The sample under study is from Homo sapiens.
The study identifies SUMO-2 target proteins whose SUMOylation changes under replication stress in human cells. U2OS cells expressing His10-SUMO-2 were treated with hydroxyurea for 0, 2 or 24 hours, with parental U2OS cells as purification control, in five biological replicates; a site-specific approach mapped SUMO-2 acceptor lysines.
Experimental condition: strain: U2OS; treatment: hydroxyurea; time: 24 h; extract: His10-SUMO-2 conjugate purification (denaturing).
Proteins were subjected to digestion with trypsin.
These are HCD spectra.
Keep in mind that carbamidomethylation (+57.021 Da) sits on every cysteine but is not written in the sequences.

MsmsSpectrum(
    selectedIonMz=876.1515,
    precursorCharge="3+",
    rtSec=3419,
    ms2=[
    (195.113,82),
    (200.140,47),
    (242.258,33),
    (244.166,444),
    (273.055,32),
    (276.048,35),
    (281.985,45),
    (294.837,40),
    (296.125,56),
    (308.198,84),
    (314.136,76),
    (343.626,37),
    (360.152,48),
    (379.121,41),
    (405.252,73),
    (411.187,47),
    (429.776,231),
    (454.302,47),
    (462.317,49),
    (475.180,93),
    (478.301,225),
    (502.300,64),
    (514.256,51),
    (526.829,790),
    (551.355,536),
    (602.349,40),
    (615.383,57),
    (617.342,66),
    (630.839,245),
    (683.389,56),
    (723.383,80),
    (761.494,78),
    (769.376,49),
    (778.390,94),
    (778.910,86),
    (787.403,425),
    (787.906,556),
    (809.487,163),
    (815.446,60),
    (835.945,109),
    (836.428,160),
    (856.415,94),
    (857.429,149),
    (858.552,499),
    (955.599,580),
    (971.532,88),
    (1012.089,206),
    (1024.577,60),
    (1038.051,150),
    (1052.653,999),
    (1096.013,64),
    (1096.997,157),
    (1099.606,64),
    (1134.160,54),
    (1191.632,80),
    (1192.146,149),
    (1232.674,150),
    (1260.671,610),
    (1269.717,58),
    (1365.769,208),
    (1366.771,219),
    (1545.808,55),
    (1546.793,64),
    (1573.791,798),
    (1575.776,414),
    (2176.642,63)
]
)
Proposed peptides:
1) SGNTDKPRPPPLPSEPPPPLPPLPK via the M+1 peak, probable
PTMs: none
Molecular formula: C121H193N31O34
Calculated monoisotopic mass: 2624.4326 Da
Cleavages seen: 13 of 24
Taxon: Homo sapiens
Observed mass: 2625.433 Da (M+1 peak)
Fragment matches: 195.113 internal-PP | 244.166 y(2) | 296.125 internal-PSE-H2O | 308.198 internal-PPL | 314.136 internal-PSE | 360.152 b(4) | 405.252 internal-PPPL | 411.187 internal-PSEP | 429.776 y(8)^2+ | 454.302 y(4) | 475.180 b(5) | 478.301 y(9)^2+ | 502.300 internal-PPPLP | 526.829 y(10)^2+ | 551.355 y(5) | 615.383 internal-PPLPPL | 630.839 b(12)^2+ | 683.389 y(13)^2+ | 761.494 y(7) | 778.390 b(15)-H2O^2+ | 787.403 b(15)^2+ | 787.906 b(15)^2+ M+1 | 856.415 b(8) | 858.552 y(8) | 955.599 y(9) | 1012.089 y(19)^2+ | 1038.051 b(20)^2+ | 1052.653 y(10) | 1191.632 b(23)^2+ | 1232.674 y(23)-NH3^2+ | 1260.671 b(12) | 1269.717 y(24)^2+ | 1365.769 y(13) | 1366.771 y(13) M+1 | 1545.808 a(15) | 1573.791 b(15)